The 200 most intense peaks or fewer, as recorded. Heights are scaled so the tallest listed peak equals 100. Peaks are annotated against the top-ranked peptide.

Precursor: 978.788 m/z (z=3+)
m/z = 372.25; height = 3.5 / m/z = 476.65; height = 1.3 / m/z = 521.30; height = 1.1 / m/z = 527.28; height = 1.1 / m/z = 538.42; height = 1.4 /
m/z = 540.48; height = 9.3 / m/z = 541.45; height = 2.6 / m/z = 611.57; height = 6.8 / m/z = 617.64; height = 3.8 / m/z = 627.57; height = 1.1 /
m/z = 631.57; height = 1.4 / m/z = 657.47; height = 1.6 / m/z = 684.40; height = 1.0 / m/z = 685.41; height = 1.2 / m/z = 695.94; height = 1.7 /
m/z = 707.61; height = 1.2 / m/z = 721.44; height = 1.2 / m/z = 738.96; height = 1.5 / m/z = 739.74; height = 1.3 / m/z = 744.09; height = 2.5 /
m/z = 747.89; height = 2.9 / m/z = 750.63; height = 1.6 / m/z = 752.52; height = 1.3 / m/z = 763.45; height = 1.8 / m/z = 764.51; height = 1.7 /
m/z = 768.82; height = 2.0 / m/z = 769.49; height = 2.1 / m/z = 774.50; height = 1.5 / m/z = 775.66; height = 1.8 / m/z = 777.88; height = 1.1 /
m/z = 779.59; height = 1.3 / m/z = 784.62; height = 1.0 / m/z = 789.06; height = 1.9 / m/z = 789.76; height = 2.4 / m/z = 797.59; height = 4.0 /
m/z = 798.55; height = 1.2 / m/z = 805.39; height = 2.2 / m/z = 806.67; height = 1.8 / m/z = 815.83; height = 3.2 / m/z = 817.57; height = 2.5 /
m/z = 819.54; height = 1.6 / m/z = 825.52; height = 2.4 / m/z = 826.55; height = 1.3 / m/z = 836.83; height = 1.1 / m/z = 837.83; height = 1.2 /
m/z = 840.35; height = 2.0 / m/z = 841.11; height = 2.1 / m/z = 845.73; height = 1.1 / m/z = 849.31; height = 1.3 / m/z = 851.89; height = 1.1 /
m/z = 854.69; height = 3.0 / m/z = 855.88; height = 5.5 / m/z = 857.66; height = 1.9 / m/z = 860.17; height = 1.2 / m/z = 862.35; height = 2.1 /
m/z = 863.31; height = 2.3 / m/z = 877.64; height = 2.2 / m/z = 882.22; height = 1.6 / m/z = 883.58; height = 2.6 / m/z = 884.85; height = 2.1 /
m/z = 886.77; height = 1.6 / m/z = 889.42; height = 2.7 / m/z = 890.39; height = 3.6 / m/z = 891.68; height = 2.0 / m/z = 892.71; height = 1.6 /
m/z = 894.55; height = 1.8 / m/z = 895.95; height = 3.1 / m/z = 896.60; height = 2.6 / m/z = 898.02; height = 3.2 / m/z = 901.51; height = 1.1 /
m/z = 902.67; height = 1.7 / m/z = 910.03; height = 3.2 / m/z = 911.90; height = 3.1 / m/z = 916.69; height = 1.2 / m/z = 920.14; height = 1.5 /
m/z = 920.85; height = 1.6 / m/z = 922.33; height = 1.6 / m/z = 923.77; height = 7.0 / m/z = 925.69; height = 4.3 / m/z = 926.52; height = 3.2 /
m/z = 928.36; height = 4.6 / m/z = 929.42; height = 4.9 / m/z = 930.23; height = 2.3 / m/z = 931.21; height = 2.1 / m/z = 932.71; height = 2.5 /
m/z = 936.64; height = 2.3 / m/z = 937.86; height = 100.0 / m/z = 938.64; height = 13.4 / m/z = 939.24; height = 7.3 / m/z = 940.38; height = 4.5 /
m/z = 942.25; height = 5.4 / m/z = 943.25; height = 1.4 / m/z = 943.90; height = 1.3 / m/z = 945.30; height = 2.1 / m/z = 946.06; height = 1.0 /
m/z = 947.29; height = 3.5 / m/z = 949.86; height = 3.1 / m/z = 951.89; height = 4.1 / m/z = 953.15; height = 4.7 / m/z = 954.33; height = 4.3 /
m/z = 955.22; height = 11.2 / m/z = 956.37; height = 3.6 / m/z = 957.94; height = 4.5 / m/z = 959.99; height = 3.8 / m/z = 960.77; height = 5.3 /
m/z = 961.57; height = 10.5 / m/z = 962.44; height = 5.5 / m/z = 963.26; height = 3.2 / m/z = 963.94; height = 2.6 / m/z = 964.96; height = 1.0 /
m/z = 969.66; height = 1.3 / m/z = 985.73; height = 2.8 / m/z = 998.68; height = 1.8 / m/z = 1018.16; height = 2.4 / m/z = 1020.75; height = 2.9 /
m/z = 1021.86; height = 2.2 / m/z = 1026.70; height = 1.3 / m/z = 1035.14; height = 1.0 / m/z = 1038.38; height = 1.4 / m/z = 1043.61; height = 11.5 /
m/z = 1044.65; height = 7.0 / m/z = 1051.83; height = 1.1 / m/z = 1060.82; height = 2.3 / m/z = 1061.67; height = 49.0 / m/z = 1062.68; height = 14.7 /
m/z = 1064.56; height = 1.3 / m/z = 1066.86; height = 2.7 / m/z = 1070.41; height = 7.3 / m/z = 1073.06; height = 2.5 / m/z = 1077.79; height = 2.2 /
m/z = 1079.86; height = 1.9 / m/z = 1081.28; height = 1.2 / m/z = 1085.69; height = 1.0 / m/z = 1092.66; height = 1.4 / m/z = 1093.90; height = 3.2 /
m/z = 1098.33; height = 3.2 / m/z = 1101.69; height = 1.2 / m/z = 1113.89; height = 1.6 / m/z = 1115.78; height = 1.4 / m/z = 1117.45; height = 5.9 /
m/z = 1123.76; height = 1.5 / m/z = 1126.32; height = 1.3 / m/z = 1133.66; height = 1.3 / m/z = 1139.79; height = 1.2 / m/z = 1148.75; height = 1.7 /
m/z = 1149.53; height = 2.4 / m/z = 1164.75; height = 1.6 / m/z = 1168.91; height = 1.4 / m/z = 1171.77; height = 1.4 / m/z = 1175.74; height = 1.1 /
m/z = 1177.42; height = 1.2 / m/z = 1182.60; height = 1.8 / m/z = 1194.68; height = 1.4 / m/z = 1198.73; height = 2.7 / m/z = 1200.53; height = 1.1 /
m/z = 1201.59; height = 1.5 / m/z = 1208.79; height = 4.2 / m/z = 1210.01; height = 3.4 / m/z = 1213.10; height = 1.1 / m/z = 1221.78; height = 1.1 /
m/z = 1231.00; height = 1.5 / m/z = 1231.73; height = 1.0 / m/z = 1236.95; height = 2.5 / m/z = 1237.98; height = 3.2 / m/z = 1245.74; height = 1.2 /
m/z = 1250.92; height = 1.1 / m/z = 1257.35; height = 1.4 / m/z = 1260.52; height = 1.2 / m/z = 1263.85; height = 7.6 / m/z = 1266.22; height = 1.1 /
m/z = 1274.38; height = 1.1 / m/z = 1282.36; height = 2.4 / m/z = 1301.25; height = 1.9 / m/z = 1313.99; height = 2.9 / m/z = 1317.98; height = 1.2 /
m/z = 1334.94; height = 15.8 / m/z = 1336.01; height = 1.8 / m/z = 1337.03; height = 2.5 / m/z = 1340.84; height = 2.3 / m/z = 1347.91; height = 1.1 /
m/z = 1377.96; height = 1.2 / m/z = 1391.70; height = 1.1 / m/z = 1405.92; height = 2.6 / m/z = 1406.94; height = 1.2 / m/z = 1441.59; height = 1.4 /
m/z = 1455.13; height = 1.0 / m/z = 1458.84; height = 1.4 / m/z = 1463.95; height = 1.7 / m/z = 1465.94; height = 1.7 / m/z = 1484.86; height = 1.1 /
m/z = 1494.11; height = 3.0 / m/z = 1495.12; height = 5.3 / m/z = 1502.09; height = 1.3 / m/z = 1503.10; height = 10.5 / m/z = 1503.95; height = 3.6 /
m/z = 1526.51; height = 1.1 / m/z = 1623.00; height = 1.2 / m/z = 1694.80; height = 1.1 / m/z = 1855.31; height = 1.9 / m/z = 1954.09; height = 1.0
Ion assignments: 372.25 is y(3) | 540.48 is y(5) | 541.45 is y(5) 13C | 611.57 is y(6) | 797.59 is y(8) | 798.55 is y(8) 13C | 854.69 is y(9) | 937.86 is y(20)++ | 1043.61 is b(10)-H2O | 1044.65 is b(10)-H2O 13C | 1061.67 is b(10) | 1062.68 is b(10) 13C | 1098.33 is b(23)++ | 1282.36 is b(27)++
Match: EVEDTEASEAPPADPASAAIEGGEAPAPQK - 0.90
Formula: C123H192N32O51
Calculated monoisotopic mass: 2933.3414 Da
Intensity explained: 32%
Bond coverage: 7 of 29
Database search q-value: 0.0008
Protein match: Uncharacterized protein CR88-2 (CR88-2, D8TAK0)
Residues: 314-343
Protein's organism: Selaginella moellendorffii
Precursor neutral mass: 2933.342 Da

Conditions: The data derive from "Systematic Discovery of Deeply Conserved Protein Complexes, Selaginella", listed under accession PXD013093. Species: Selaginella moellendorffii. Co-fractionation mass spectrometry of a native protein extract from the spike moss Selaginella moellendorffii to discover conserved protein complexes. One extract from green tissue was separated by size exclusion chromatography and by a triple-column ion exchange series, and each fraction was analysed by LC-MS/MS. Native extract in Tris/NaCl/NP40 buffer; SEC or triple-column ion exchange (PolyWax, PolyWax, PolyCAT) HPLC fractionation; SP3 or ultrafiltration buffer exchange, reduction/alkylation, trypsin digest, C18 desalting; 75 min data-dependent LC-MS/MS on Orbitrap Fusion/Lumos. Conditions of this sample: run type: fraction series; material: green tissue; extract: native protein extract, size exclusion chromatography; fraction: SEC fraction 03. The peptides come from proteins digested with trypsin. The peptides were measured on Orbitrap Fusion Lumos. Fragments were measured at unit resolution, so match them within 0.5 m/z.